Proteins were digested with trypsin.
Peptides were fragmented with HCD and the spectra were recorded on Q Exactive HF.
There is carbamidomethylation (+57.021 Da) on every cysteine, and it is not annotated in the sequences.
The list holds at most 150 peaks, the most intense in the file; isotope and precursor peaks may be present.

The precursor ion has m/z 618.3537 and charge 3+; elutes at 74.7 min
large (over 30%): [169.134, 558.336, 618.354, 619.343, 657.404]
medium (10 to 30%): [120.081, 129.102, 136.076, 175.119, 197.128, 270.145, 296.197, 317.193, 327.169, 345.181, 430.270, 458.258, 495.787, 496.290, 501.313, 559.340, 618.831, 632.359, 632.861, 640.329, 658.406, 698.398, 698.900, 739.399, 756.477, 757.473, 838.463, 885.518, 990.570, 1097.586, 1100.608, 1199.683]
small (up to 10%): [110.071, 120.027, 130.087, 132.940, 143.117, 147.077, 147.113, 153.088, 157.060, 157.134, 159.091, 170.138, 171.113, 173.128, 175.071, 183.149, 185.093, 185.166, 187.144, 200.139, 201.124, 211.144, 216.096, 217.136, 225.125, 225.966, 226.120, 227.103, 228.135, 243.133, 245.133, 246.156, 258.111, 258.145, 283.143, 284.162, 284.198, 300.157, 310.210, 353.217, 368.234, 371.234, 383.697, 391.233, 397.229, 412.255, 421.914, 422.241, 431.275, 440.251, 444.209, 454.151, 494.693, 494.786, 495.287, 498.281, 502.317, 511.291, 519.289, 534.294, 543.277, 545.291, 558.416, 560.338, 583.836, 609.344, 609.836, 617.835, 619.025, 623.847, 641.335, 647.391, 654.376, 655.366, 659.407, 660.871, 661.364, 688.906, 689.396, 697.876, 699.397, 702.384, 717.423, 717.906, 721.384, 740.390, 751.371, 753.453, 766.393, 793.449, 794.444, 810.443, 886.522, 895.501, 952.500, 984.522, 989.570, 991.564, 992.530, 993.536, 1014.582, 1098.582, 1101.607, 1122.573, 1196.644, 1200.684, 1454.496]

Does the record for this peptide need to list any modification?
None to report.

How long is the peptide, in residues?
Residue count: 19.

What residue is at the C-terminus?
R, arginine.

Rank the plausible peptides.
#1 SSLGLPVVSQEVVGALAAR - 99%

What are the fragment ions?
y1 (175.12), y2 (246.16), y3 (317.19), y4 (430.27), y5 (501.31), y6 (558.34), y7 (657.40), y8 (756.48), y9 (885.52), y11 (1100.61), y12 (1199.68), y14²⁺ (698.40), b2 (175.07), b4 (345.18), b5 (458.26), b7 (654.38), b8 (753.45), b11 (1097.59), b12 (1196.64), y10-H2O²⁺ (498.28), y14-H2O²⁺ (689.40), b2-H2O (157.06), b3-H2O (270.15), b4-H2O (327.17), b5-H2O (440.25), a2 (147.08), precursor³⁺ (618.35), internal-LG-CO (143.12), internal-PV-CO (169.13), internal-LG (171.11), internal-SL-CO (173.13), internal-LP-CO (183.15), internal-PV (197.13), internal-SL (201.12), internal-LP (211.14), internal-SQ (216.10), internal-VGA (228.14), internal-QE (258.11), internal-SLG (258.15), internal-LGL (284.20), internal-PVV (296.20), internal-LPV (310.21), internal-VSQE (444.21), internal-PVVSQ (511.29), internal-PVVSQE (640.33), internal-PV-CO 13C (170.14), y4 13C (431.28), y5 13C (502.32), y6 13C (559.34), y6 13C2 (560.34), internal-PVVSQE 13C (641.34), y7 13C (658.41), y7 13C2 (659.41), y14²⁺ 13C (698.90), y14²⁺ 13C2 (699.40), y8 13C (757.47), y9 13C (886.52), b11 13C (1098.58), y11 13C (1101.61), y12 13C (1200.68)

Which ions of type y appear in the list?
y1, y2, y3, y4, y5, y6, y7, y8, y9, y11, y12 and y14.